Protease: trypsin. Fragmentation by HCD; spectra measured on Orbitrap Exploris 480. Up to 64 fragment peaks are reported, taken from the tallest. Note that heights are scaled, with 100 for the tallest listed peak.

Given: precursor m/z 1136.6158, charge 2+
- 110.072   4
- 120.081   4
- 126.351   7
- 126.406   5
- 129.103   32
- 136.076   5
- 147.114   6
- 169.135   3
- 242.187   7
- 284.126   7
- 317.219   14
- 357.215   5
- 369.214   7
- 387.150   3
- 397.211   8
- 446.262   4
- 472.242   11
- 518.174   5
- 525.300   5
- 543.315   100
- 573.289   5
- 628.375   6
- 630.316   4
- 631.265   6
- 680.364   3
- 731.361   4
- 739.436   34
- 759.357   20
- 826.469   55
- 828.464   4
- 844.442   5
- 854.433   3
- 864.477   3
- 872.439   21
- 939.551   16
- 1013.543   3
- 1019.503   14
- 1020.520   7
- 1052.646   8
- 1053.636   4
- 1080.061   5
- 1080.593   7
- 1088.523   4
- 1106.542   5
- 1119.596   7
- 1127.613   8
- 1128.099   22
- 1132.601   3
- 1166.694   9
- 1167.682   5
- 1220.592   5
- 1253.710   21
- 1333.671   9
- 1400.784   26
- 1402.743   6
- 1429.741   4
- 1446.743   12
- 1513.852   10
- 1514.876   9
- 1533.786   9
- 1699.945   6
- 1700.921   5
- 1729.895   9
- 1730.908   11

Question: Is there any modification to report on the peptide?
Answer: No reportable modification.

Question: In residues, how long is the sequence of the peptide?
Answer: It contains 21 residues.

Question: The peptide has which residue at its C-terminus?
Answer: K = lysine.

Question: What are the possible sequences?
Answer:
- IKDDTGEIFSNLISPVPEGIK 99%

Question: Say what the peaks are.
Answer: 147.114 [y1], 317.219 [y3], 446.262 [y4], 543.315 [y5], 739.436 [y7], 826.469 [y8], 939.551 [y9], 1052.646 [y10], 1166.694 [y11], 1253.710 [y12], 1400.784 [y13], 1513.852 [y14], 1699.945 [y16], 1080.061 [y20 2+], 242.187 [b2], 357.215 [b3], 472.242 [b4], 573.289 [b5], 630.316 [b6], 759.357 [b7], 872.439 [b8], 1019.503 [b9], 1106.542 [b10], 1220.592 [b11], 1333.671 [b12], 1446.743 [b13], 1533.786 [b14], 1729.895 [b16], 129.103 [y1-H2O], 525.300 [y5-H2O], 854.433 [b8-H2O], 1088.523 [b10-H2O], 1429.741 [b13-NH3], 731.361 [a7], 844.442 [a8], 1127.613 [prec-H2O 2+], 1128.099 [prec-NH3 2+], 284.126 [int PEG], 397.211 [int PEGI], 120.081 [imm. F], 1730.908 [b16 isotope]

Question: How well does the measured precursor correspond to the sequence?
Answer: The computed m/z is 1136.6072; the error is therefore +7.6 ppm.

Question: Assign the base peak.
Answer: You are looking at y5 at m/z 543.315, which corresponds to the last 5 residues (PEGIK), charge 1+.

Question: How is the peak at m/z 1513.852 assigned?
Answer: For m/z 1513.852, the assignment is y14: the last 14 residues (IFSNLISPVPEGIK), charge 1+.

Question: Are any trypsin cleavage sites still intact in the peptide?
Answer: 1 skipped, after K2.